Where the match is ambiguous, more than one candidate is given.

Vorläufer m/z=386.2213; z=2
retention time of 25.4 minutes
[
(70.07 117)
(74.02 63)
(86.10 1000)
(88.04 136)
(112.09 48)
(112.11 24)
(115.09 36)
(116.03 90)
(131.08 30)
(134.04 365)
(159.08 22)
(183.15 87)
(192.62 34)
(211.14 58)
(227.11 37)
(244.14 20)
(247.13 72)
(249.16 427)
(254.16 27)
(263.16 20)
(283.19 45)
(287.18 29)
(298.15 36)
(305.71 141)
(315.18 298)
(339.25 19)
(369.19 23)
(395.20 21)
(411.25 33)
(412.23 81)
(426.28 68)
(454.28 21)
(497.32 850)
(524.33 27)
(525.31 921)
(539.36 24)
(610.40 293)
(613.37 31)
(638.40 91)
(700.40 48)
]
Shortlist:
  ASRPLLD [0.99]
Modifications: none | Chemical formula: C33H58N10O11 | Theoretical neutral mass: 770.4287 Da | Error: -0.8 ppm | Share of listed intensity explained: 83% | Backbone bonds with an ion: 6 of 6 | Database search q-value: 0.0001 | Precursor neutral mass: 770.428 Da | Cleavage: one end was not made by the enzyme
Annotation:
  70.07 imm(P)
  86.10 imm(L/I)
  88.04 imm(D)
  112.09 imm(R-NH3)
  116.03 y1-H2O+
  131.08 a2+
  134.04 y1+
  159.08 b2+
  183.15 internal PL-CO
  211.14 internal PL
  244.14 internal SR
  247.13 y2+
  254.16 internal RP
  263.16 b5++
  287.18 a3+
  298.15 b3-NH3+
  315.18 b3+
  395.20 b4-NH3+
  412.23 b4+
  454.28 internal SRPL
  497.32 a5+
  525.31 b5+
  610.40 a6+
  613.37 y5+
  638.40 b6+
  700.40 y6+

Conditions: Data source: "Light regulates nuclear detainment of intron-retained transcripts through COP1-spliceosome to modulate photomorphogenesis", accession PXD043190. Sample organism: Arabidopsis thaliana. The digesting enzyme was trypsin. Acquisition details: instrument Orbitrap Fusion, fragmentation HCD.